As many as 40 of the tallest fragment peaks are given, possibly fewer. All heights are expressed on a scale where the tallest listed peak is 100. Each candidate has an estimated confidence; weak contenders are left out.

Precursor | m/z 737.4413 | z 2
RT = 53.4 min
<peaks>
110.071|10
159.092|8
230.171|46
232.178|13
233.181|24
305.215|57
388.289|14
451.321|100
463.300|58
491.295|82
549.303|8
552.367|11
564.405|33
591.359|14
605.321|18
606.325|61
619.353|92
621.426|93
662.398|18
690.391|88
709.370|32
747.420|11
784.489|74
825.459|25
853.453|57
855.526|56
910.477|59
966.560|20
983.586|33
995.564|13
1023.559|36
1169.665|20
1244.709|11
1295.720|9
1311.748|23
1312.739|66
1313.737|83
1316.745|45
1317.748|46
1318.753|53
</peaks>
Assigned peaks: 451.321 is y1 +K[+304.2071]; 564.405 is y2 +L; 621.426 is y3 +G; 784.489 is y4 +Y; 855.526 is y5 +A; 983.586 is y6 +Q; 491.295 is b1 +[+304.2071]-W; 619.353 is b2 +Q; 690.391 is b3 +A; 853.453 is b4 +Y; 910.477 is b5 +G; 1023.559 is b6 +L; 966.560 is y6-NH3; 463.300 is a1; 591.359 is a2; 662.398 is a3; 825.459 is a4; 995.564 is a6; 159.092 is Imm-W; 305.215 is tag ion
Likeliest peptide: [+304.2071]-WQAYGLK[+304.2071]
ID confidence: confident, 99%
Alternatives: -
PTMs: a TMTpro tag on the N-terminus and a TMTpro tag on K7
Molecular formula: C58[13C]14H110N12[15N]4O16
Share of listed intensity explained: 63%
Backbone bonds with an ion: 6 of 6
Source protein: Nucleic acid dioxygenase ALKBH1 (ALKBH1, Q13686)
Protein positions: 88-94
Species: Homo sapiens
Precursor neutral mass: 1472.868 Da
Order not fixed by the main ion series: none

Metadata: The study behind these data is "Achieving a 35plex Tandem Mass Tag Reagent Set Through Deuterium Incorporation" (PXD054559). The sample was obtained from Homo sapiens. Recorded for this sample: material: cells. The protein sample was treated with trypsin for digestion. For these spectra the fragmentation method was HCD.